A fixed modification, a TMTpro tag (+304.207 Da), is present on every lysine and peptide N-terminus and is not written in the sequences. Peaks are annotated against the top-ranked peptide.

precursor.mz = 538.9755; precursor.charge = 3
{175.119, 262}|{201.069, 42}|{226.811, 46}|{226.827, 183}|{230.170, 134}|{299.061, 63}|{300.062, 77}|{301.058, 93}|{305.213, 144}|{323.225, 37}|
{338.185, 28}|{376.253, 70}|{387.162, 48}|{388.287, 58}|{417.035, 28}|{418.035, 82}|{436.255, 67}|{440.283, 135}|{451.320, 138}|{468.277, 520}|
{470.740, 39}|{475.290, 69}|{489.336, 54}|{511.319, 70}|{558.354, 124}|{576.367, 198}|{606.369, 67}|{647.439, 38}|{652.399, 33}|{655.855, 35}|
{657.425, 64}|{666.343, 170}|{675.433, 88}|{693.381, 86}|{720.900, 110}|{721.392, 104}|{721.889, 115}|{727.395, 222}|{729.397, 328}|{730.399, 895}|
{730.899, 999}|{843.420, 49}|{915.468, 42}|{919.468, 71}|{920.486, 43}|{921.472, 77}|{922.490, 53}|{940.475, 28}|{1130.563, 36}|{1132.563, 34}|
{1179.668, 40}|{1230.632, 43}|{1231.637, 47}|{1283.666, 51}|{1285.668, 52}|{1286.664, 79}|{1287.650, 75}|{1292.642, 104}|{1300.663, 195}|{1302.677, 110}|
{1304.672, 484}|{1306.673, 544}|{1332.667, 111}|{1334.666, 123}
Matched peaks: 175.119: y1 +R | 475.290: y5(2+) | 1179.668: y7 +TE | 436.255: b1 +M | 666.343: b3 +TE | 606.369: b5(2+) +LK | 720.900: b7(2+) +ND | 387.162: y3-NH3 | 305.213: intact tag
Peptide call: MTELKNDR
Est. probability: 0.90
Molecular formula: C56[13C]14H121N15[15N]4O21S
Explained intensity: 11%
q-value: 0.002
Neutral mass: 1613.905 Da
Stretches of unproven order: T2-E3, L4-K5, N6-D7

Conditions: Enzymatic digestion was performed using trypsin. Analysis was carried out on Orbitrap Fusion Lumos.